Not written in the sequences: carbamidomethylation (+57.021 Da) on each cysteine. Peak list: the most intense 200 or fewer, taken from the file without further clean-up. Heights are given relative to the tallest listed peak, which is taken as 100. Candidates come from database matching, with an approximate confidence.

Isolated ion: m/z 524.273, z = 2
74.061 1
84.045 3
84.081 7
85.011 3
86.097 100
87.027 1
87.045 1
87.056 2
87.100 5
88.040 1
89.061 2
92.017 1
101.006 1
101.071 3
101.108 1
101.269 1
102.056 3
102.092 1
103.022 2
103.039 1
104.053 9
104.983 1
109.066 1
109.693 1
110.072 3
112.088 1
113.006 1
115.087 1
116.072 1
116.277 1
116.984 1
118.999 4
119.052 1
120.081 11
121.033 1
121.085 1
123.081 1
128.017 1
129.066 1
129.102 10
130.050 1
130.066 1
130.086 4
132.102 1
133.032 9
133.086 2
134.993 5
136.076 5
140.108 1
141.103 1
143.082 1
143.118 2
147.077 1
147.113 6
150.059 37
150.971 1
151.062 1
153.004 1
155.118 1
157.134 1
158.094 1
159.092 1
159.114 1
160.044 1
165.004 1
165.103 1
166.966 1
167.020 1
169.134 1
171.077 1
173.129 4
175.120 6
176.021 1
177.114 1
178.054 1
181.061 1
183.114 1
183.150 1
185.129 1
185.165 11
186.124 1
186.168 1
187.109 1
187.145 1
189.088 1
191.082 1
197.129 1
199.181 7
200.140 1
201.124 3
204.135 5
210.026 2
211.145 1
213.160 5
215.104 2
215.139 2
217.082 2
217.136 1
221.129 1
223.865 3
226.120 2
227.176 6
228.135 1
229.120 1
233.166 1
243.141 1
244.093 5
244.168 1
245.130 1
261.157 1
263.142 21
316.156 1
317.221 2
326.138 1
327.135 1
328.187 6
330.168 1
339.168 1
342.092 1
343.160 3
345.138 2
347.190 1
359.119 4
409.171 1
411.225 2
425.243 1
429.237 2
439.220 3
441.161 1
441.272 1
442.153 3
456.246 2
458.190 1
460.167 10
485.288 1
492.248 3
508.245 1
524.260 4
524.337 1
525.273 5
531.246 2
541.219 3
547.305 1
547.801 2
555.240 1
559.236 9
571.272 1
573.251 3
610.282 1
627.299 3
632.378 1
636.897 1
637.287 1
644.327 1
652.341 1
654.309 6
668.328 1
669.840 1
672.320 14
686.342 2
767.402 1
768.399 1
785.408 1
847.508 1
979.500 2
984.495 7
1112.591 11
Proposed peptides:
* TDQDVLIIM | 99%
Modified residues: none
Theoretical neutral mass: 1046.5318 Da
Intensity explained: 54%
Bonds covered: 7 of 8
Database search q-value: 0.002
Species: Saccharomyces cerevisiae
Observed mass: 1046.531 Da
Cleavage: one end was not made by the enzyme
Labelled peaks:
ion	m/z
imm L/I	86.097
y1	150.059
y2	263.142
b6	672.320
VL-CO internal	185.165
b4	460.167
imm M	104.053
b5	559.236
LI-CO internal	199.181
LI internal	227.176
DVL internal	328.187
b6-H2O	654.309
DQ internal	244.093
VL internal	213.160
DQD internal	359.119
QDV internal	343.160
b4-H2O	442.153
imm Q	101.071
imm Q-NH3	84.045
b2	217.082
b3	345.138
DV internal	215.104
QDVL internal	456.246
a6	644.327
y1 M+1	151.062
DV-CO internal	187.109
y2-H2O	245.130
DQDV internal	458.190
VL-CO internal M+1	186.168
a2	189.088
DVLI internal	441.272
b7	785.408
a1	74.061
imm D	88.040

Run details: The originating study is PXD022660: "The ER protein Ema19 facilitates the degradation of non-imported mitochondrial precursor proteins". Organisms in this study: Chlamydomonas reinhardtii and Saccharomyces cerevisiae. The study asks how the ER membrane protein Ema19 affects the fate of mitochondrial precursor proteins that fail to be imported in yeast. Recorded for this sample: material: cell lysate; medium: full medium with 2% glucose; extract: GFP-Trap co-immunoprecipitation, on-bead tryptic digest. Peptides were produced with trypsin as the protease. Spectra were acquired on Q Exactive HF. The peak lists were processed by MaxQuant, which moves fragments of known charge to their 1+ m/z.